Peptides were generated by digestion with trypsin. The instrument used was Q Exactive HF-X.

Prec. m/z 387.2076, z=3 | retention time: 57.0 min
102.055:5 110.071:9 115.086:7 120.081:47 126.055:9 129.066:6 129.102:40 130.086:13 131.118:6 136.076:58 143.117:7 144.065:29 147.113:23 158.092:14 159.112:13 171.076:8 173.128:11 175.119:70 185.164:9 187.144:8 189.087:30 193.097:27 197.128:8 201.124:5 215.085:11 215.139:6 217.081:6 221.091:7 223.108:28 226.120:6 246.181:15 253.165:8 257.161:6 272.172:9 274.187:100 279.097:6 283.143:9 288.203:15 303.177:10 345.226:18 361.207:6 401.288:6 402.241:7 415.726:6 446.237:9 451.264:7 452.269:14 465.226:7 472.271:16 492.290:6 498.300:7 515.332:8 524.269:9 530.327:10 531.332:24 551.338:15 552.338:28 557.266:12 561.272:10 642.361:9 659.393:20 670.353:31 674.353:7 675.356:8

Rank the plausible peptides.
- DTIRIDGDVR (confidence 99%)

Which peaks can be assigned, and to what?
175.119 = y(1)+; 274.187 = y(2)+; 446.237 = y(4)+; 561.272 = y(5)+; 674.353 = y(6)+; 415.726 = y(7)++; 472.271 = y(8)++; 217.081 = b(2)+; 158.092 = y(1)-NH3+; 257.161 = y(2)-NH3+; 189.087 = a(2)+

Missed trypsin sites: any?
1: after R4.

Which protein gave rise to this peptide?
Galectin (DPMN_096048, A0A9D4L801, Dreissena polymorpha), residues 301 to 310.

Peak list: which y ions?
y1, y2, y4, y5, y6, y7 and y8.